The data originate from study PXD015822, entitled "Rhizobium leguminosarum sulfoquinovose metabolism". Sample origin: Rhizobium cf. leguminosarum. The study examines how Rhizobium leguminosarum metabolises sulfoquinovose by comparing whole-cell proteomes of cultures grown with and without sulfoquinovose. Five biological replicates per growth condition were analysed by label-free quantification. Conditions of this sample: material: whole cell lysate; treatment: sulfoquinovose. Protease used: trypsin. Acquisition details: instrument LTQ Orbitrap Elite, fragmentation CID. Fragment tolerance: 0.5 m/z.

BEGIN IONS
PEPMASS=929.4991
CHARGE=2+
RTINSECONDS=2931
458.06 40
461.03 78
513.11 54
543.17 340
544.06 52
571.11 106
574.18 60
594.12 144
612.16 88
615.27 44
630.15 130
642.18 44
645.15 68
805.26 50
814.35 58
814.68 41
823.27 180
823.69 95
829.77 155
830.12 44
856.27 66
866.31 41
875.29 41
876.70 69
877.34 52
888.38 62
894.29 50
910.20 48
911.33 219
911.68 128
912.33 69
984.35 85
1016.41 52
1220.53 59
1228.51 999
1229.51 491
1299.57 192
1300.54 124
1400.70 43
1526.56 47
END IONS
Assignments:
- 1228.51: y(13)
- 1229.51: y(13) M+1
- 1299.57: y(14)
- 823.27: y(18)++
- 630.15: b(7)
- 1300.54: y(14) M+1
- 612.16: b(7)-H2O
- 461.03: y(5)
- 645.15: y(7)
- 888.38: y(10)
- 574.18: y(6)
- 1016.41: y(11)
- 1526.56: y(17)-H2O
- 1400.70: y(15)
- 458.06: b(5)
Matches: {"LVTGSTAPDQGSVALGASVK": "90%"}
PTMs: none | Calculated mass: 1856.9844 Da | Intensity explained: 55% | Cleavages seen: 9 of 19